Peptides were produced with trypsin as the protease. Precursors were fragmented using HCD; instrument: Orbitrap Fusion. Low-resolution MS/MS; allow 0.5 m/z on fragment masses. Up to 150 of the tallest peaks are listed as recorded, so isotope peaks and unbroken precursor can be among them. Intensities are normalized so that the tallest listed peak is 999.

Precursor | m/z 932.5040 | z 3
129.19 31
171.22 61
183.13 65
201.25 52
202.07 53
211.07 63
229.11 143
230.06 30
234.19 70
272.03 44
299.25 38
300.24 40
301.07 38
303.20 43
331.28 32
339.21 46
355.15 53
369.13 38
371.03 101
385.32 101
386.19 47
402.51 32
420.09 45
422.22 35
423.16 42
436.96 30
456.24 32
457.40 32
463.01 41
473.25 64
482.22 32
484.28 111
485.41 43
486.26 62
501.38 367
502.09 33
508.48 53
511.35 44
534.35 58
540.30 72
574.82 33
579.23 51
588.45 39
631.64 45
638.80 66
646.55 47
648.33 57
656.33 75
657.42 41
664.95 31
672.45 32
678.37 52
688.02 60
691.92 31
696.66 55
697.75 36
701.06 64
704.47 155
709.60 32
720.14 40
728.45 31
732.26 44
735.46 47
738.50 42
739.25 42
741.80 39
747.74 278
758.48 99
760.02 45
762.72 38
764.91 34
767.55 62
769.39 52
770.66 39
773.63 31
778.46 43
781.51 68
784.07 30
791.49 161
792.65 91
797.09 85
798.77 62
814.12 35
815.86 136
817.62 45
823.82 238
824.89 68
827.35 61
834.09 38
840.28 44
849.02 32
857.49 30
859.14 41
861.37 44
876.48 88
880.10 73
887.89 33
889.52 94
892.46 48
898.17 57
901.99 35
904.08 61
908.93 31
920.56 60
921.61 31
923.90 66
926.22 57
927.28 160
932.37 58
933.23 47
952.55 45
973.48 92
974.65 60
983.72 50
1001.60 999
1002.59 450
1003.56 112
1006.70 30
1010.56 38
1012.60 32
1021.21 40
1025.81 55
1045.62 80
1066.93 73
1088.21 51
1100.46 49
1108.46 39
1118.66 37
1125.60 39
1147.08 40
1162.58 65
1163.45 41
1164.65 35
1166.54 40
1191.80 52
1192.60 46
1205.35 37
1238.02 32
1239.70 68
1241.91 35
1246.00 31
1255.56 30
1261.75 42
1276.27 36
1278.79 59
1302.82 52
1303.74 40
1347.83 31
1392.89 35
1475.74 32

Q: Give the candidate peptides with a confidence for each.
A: VEAALPAHAIFASNTSTLPISGLAQTSK
Assignment confidence: very strong

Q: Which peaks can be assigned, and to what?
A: b(2) (229.11), y(2) (234.19), b(3) (300.24), b(4) (371.03), b(5) (484.28), b(5) M+1 (485.41), y(10) 2+ (501.38), y(5) (534.35), y(7) (704.47), b(15) 2+ (747.74), y(8) (791.49), y(8) M+1 (792.65), b(10) (973.48), b(10) M+1 (974.65), y(10) (1001.60), y(10) M+1 (1002.59), b(12) (1191.80), b(12) M+1 (1192.60), b(13) (1278.79), y(13) (1302.82), y(13) M+1 (1303.74)